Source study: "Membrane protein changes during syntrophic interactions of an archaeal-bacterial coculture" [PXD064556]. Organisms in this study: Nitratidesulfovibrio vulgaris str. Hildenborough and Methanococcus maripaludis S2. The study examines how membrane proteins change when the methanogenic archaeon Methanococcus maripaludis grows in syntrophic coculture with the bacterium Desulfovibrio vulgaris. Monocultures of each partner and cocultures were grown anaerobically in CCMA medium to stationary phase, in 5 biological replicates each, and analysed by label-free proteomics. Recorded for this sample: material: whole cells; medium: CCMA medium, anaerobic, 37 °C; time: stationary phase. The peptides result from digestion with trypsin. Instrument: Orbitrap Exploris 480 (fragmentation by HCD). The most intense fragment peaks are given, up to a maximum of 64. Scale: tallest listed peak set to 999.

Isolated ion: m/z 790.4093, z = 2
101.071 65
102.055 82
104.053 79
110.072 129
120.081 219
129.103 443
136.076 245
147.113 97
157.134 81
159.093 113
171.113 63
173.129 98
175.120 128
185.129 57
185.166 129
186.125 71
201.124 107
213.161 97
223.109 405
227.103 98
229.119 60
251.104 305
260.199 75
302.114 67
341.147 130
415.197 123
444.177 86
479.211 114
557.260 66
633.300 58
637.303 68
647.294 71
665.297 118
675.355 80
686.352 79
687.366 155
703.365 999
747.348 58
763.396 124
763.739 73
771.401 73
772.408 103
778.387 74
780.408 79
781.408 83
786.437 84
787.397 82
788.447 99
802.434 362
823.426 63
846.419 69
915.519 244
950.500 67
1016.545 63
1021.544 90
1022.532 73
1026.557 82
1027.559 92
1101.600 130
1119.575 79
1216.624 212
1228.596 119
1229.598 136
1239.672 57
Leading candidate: SYIDWIVP(ox)NTDLK
How sure: 70%
Assigned peaks:
147.113 y1
260.199 y2
703.365 y6
802.434 y7
915.519 y8
1101.600 y9
1216.624 y10
251.104 b2
479.211 b4
665.297 b5
778.387 b6
129.103 y1-H2O
223.109 a2
637.303 a5
781.408 precursor-H2O^2
185.166 internal-IV-CO
201.124 internal-ID-CO
213.161 internal-IV
229.119 internal-ID
302.114 internal-DW
415.197 internal-IDW
444.177 internal-P(ox)NTD
557.260 internal-P(ox)NTDL
136.076 imm Y
159.093 imm W